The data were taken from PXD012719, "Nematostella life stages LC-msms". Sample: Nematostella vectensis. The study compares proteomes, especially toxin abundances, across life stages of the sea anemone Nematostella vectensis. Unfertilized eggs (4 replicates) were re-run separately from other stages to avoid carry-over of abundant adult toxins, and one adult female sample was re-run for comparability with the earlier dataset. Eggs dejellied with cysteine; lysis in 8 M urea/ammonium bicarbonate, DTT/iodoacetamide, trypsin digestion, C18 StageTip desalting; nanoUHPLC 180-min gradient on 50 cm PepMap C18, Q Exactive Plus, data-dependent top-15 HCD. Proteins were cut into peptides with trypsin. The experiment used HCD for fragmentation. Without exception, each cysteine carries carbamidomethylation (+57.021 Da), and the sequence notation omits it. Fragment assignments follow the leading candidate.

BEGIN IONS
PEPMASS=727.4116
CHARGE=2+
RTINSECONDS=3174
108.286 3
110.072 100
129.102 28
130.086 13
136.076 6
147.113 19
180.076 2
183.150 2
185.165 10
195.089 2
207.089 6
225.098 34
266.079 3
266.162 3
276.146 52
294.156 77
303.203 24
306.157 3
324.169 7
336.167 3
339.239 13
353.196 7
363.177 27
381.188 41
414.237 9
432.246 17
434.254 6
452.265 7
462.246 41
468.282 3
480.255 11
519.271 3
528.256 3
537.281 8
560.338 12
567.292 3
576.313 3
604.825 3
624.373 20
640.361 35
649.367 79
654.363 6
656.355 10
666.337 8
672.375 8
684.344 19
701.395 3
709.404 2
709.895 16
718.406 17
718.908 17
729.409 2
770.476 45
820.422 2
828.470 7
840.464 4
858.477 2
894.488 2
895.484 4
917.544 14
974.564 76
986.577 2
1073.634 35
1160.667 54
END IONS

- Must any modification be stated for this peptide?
  No modification to report.

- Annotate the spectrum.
  147.113 y(1) +K, 303.203 y(3) +GV, 432.246 y(4) +E, 560.338 y(5) +K, 770.476 y(7) +PL, 917.544 y(8) +F, 974.564 y(9) +G, 1073.634 y(10) +V, 1160.667 y(11) +S, 649.367 y(12)++ +H, 294.156 b(3) +GVH, 381.188 b(4) +S, 480.255 b(5) +V, 537.281 b(6) +G, 684.344 b(7) +F, 894.488 b(9) +PL, 576.313 b(11)++ +KE, 604.825 b(12)++ +G, 654.363 b(13)++ +V, 130.086 y(1)-NH3, 414.237 y(4)-H2O, 640.361 y(12)-H2O++, 276.146 b(3)-H2O, 363.177 b(4)-H2O, 462.246 b(5)-H2O, 519.271 b(6)-H2O, 666.337 b(7)-H2O, 129.102 a(2), 266.162 a(3), 656.355 a(7), 718.406 parent-H2O++, 207.089 int. HS-H2O, 225.098 int. HS, 306.157 int. VHS-H2O, 324.169 int. VHS, 339.239 int. PLK, 468.282 int. PLKE, 624.373 int. PLKEGV, 110.072 immonium H, 718.908 parent-H2O++ 13C

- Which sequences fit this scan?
  GVHSVGFPLKEGVK (99%)

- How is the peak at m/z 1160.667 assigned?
  For m/z 1160.667, the assignment is y(11): the last 11 residues (SVGFPLKEGVK), charge 1+.